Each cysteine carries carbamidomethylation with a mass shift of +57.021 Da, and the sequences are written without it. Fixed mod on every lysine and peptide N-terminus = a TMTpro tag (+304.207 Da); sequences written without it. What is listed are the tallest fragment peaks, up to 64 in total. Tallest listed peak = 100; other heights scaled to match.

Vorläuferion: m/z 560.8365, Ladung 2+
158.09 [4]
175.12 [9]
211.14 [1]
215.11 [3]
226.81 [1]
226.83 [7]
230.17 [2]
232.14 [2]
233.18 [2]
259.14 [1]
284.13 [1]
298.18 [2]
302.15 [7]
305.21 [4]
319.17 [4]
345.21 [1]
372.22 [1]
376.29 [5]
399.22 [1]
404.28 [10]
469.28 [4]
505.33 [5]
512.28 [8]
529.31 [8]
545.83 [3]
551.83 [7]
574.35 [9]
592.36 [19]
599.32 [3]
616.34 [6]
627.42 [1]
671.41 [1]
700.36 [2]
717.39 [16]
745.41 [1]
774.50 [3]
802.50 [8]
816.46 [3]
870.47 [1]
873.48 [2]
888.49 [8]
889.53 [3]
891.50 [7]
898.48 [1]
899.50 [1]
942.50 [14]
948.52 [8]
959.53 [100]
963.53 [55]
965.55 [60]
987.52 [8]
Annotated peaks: 158.09 (y(1)-NH3); 175.12 (y(1)); 215.11 (y(2)-NH3); 232.14 (y(2)); 298.18 (SPI internal); 302.15 (y(3)-NH3); 305.21 (whole tag); 319.17 (y(3)); 376.29 (a(1)); 399.22 (TSPI internal); 404.28 (b(1)); 505.33 (b(2)); 512.28 (y(5)-NH3); 529.31 (y(5)); 551.83 (precursor-H2O^2+); 574.35 (b(3)-H2O); 592.36 (b(3)); 599.32 (y(6)-NH3); 616.34 (y(6)); 671.41 (b(4)-H2O); 700.36 (y(7)-NH3); 717.39 (y(7)); 774.50 (a(5)); 802.50 (b(5)); 889.53 (b(6))
Sequence: VTSPISGR
P(correct): 99%
Alternative assignments: -
PTMs: only the fixed ones; Calculated mass: 1119.6573 Da; Precursor error: +1.1 ppm; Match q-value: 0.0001; Measured neutral mass: 1119.658 Da

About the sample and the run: Protein cleavage by trypsin. Which instrument? Orbitrap Fusion Lumos.